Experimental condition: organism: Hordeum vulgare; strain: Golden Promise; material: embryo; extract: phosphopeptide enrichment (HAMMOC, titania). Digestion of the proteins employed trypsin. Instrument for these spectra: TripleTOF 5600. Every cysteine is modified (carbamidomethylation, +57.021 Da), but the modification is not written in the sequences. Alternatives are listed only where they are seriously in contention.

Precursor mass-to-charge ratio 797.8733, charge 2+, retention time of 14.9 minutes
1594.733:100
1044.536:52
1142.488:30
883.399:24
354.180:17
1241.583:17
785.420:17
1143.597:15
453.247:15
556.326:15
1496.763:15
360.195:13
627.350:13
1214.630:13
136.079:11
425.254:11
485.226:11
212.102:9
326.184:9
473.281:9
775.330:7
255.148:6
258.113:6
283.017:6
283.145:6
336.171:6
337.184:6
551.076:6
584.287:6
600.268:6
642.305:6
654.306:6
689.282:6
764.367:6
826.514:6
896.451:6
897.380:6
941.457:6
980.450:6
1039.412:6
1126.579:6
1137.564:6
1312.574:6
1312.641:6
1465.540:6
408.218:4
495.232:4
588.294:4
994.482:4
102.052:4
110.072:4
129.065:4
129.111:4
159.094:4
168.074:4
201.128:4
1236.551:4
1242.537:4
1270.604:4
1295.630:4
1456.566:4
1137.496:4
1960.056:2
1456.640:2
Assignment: GGPAAVMQSAAT(ph)LNAR
Confidence: 98%
Other contenders: -
Calculated mass: 1593.7334 Da
Precursor error: -0.9 ppm
Cleavages seen: 9 of 15
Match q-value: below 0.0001
Order not fixed by the main ion series: G1-P3, S9-A11, N14-R16
Peak assignments: b3 at 212.102, a4 at 255.148, b4 at 283.145, a5 at 326.184, b5-18 at 336.171, b5 at 354.180, y3 at 360.195, a6 at 425.254, b6 at 453.247, y4 at 473.281, y5-98 at 556.326, b7 at 584.287, y6-98 at 627.350, y5 at 654.306, y8-98 at 785.420, y8 at 883.399, b11 at 941.457, y10-98 at 1044.536, b13-98 at 1137.564, y10 at 1142.488, y11-98 at 1143.597, y12-98 at 1214.630, y11 at 1241.583